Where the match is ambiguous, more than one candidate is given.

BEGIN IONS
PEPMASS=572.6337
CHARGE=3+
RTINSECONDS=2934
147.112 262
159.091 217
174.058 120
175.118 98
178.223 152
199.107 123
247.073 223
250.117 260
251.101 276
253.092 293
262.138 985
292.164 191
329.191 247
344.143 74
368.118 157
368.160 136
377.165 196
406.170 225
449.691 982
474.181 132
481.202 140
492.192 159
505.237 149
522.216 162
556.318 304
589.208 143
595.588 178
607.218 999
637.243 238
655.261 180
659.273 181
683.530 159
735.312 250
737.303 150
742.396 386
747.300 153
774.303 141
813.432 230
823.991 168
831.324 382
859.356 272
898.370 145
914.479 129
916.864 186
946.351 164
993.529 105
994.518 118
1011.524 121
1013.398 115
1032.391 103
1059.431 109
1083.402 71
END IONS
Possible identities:
  NYQVVTPTAWNIGPR: 0.99
Calculated monoisotopic mass: 1714.8791 Da
Precursor error: +0.1 ppm
Share of listed intensity explained: 21%
Bonds covered: 9 of 14
Protein match: Hydrogenase-2, large subunit (hybC, A0QUM7)
Explained peaks: 159.09 -> imm W; 175.12 -> y1; 250.12 -> a2; 329.19 -> y3; 406.17 -> b3; 505.24 -> b4; 556.32 -> y5; 742.40 -> y6; 813.43 -> y7; 914.48 -> y8; 993.53 -> y9-H2O; 1011.52 -> y9

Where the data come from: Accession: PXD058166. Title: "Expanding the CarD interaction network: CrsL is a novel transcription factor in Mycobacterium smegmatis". The sample was taken from Mycolicibacterium smegmatis. Proteolysis was carried out with trypsin. Setup: Orbitrap Fusion Lumos, HCD.